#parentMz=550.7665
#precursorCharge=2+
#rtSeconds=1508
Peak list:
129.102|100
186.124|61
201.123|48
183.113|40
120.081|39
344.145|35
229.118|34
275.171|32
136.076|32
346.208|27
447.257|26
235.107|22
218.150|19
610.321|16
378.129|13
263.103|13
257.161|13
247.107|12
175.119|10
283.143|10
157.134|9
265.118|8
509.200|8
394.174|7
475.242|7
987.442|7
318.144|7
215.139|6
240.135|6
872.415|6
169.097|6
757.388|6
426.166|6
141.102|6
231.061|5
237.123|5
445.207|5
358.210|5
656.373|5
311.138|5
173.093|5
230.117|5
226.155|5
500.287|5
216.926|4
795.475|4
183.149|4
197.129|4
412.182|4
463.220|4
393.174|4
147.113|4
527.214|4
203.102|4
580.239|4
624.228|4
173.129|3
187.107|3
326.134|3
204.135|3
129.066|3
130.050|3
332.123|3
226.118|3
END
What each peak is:
mz,ion
218.15,y2+ +KA
275.17,y3+ +G
346.21,y4+ +A
447.26,y5+ +T
610.32,y6+ +Y
757.39,y7+ +F
872.42,y8+ +D
987.44,y9+ +D
229.12,b2+ +LD
344.15,b3+ +D
257.16,y3-H2O+
326.13,b3-H2O+
201.12,a2+
129.07,internal AG
173.09,internal TA
186.12,internal GK
231.06,internal DD
235.11,internal DF-CO
237.12,internal YT-CO
247.11,internal YT-H2O
263.10,internal DF
265.12,internal YT
283.14,internal FY-CO
311.14,internal FY
358.21,internal TAGK
378.13,internal DDF
393.17,internal YTAG
426.17,internal DFY
527.21,internal DFYT
120.08,imm(F)
136.08,imm(Y)
Likeliest peptide: LDDFYTAGKA
ID confidence: 0.99
Calculated monoisotopic mass: 1099.5186 Da; Intensity explained: 64%; Cleavages seen: 8 of 9; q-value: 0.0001; Observed mass: 1099.518 Da; Termini: one end was not made by the enzyme

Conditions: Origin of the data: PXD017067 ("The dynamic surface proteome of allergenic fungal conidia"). Experimental condition: organism: Alternaria alternata; material: resting conidia. Protease used: trypsin. The measurements were made on Q Exactive.